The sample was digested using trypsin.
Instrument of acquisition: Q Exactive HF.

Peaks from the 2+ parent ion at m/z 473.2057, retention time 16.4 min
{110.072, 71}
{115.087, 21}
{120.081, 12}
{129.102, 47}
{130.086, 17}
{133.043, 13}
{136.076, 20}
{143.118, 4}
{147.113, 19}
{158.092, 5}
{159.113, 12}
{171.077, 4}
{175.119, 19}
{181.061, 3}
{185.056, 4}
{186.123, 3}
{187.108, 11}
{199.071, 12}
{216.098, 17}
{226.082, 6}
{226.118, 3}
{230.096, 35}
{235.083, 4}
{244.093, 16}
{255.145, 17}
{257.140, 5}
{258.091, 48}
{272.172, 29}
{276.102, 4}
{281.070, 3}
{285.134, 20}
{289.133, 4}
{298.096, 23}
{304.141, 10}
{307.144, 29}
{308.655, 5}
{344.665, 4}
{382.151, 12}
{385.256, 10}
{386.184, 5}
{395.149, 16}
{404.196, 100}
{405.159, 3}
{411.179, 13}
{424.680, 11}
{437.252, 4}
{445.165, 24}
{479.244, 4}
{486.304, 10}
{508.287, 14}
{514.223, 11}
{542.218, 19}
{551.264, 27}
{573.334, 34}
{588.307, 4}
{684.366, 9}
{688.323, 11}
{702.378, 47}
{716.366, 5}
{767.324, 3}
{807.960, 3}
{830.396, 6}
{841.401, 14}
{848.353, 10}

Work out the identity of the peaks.
404.20 y3; 110.07 immonium H; 258.09 b2; 129.10 y1-H2O; 230.10 a2; 307.14 y2; 551.26 y4; 445.17 int(C(+57.02)HF); 298.10 int(C(+57.02)H); 285.13 int(HF); 542.22 b4; 147.11 y1; 130.09 y1-NH3; 395.15 b3; 133.04 immonium C(cam); 120.08 immonium F; 424.68 y6 2+; 514.22 a4; 688.32 y5; 848.35 y6; 386.18 y3-H2O; 257.14 int(HF-CO); 289.13 y2-H2O; 344.67 y5 2+; 405.16 int(FPC(+57.02))

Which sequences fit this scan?
PC(+57.02)HFPC(+57.02)K - 99%

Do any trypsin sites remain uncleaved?
None were missed.

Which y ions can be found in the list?
y1, y2, y3, y4, y5 and y6.

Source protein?
Polymeric immunoglobulin receptor (PIGR, P01833), residues 481 to 487.